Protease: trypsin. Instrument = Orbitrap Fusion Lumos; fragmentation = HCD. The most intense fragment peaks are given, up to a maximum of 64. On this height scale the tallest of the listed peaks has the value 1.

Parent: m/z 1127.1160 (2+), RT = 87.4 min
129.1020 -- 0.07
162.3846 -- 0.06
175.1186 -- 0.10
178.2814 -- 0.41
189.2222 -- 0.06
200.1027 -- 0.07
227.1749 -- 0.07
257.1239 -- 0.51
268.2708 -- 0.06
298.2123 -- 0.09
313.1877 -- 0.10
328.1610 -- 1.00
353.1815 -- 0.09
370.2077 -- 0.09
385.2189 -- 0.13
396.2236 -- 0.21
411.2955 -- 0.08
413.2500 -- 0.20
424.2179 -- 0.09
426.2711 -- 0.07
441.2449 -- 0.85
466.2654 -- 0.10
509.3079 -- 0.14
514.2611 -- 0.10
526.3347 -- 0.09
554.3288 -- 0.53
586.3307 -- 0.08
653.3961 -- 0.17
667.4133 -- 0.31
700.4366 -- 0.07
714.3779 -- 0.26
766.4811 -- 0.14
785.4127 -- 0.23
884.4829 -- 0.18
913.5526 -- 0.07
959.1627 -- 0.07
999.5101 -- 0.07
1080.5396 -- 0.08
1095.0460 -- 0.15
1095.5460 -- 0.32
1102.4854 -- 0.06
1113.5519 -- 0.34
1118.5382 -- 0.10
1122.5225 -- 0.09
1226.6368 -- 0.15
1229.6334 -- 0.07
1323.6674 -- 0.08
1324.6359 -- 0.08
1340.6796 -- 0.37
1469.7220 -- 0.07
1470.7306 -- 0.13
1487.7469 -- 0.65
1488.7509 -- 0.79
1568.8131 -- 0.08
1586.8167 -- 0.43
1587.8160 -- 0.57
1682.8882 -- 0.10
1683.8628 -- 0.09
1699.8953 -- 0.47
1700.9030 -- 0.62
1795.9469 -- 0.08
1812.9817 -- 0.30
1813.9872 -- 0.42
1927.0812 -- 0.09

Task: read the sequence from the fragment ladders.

The precursor m/z of 1127.1160 at charge 2+ translates to a neutral mass of 2252.217 Da.

y ions, from the C-terminus, starting at water plus a proton (19.018):
y ion 385.2189: +366.2011 = a gap of unknown composition
y ion 514.2611: +129.0422 = E
y ion 714.3779: +200.1168 = perhaps L/I + S, or T + V (order unknown)
y ion 785.4127: +71.0348 = A
y ion 884.4829: +99.0702 = V
y ion 999.5101: +115.0272 = D
y ion 1113.5519: +114.0418 = N
y ion 1226.6368: +113.0849 = L/I
y ion 1340.6796: +114.0428 = N
y ion 1487.7469: +147.0673 = F
y ion 1586.8167: +99.0698 = V
y ion 1699.8953: +113.0786 = L/I
y ion 1812.9817: +113.0864 = L/I
Step from the last y ion to MH+: 440.24 = a gap of unknown composition

b series | from N-terminus | start H+ (1.007):
b ion 257.1239: +256.1166 = a gap consistent with Q + Q
b ion 328.1610: +71.0371 = A
b ion 441.2449: +113.0839 = L/I
b ion 554.3288: +113.0839 = L/I
b ion 667.4133: +113.0845 = L/I
b ion 766.4811: +99.0678 = V
b ion 913.5526: +147.0715 = F

Reading, N- to C-terminus: <256.1166>ALLLVFNLNDVA<200.1168>E<366.2011> (unresolved stretches are given as masses). Read L as L or I.

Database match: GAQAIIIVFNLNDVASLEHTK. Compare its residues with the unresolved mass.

256.1166: GAQ, 256.117 by calculation
200.1168: SL, 200.116 by calculation
366.2011: HTK, 366.202 by calculation
Its calculated mass is 2252.216 Da, and the precursor gives 2252.217.

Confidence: 99%
Peak annotations:
- 385.2189: y3
- 514.2611: y4
- 714.3779: y6
- 785.4127: y7
- 884.4829: y8
- 999.5101: y9
- 1113.5519: y10
- 1226.6368: y11
- 1340.6796: y12
- 1487.7469: y13
- 1586.8167: y14
- 1699.8953: y15
- 1812.9817: y16
- 257.1239: b3
- 328.1610: b4
- 441.2449: b5
- 554.3288: b6
- 667.4133: b7
- 766.4811: b8
- 913.5526: b9
- 129.1020: y1-H2O
- 1095.5460: y10-H2O
- 1470.7306: y13-NH3
- 1568.8131: y14-H2O
- 1795.9469: y16-NH3
- 424.2179: b5-NH3
- 413.2500: a5
- 526.3347: a6
- 200.1027: int AQ
- 227.1749: int II
- 298.2123: int AII
- 313.1877: int QAI
- 411.2955: int AIII
- 426.2711: int QAII
- 1488.7509: y13 isotope
- 1587.8160: y14 isotope
- 1700.9030: y15 isotope
- 1813.9872: y16 isotope